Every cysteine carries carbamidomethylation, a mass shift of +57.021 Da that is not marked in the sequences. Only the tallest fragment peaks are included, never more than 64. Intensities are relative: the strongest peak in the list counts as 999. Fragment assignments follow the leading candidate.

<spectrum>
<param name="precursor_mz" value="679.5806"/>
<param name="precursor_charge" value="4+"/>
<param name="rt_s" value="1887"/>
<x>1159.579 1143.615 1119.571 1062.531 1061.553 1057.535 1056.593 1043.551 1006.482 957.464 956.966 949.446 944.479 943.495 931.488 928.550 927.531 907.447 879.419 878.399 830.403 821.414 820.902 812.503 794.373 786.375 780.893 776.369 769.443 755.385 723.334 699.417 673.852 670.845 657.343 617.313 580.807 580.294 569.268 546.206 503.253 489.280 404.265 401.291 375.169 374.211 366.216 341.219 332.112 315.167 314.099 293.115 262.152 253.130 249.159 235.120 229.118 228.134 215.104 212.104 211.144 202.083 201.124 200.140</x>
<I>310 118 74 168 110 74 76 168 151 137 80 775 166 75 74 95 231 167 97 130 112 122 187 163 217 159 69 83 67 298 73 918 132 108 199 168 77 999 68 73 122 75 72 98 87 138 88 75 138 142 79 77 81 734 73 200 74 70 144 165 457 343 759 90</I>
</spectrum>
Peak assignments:
- 201.124: a2+
- 755.385: y12++
- 820.902: y13++
- 617.313: y10++
- 786.375: b7-NH3+
- 1006.482: y8+
- 957.464: y16++ isotope
- 673.852: y11++
- 878.399: y7+
- 956.966: y16++
- 1119.571: y9+
- 229.118: b2+
- 404.265: y3+
First choice: DIPNYSISNAMYLNIKDEDDTKR - 90%
PTMs: none
Precursor error: +2.8 ppm
Matched intensity: 20%
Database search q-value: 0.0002

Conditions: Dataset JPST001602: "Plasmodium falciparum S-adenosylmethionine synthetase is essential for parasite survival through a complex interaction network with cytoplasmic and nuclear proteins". Recorded for this sample: organism: Plasmodium falciparum; strain: NF54; extract: streptavidin pull-down of biotinylated proteins; method: nanoLC-MS/MS Orbitrap Exploris 480 DDA positive mode. enzyme=trypsin. Ion dissociation was performed by HCD.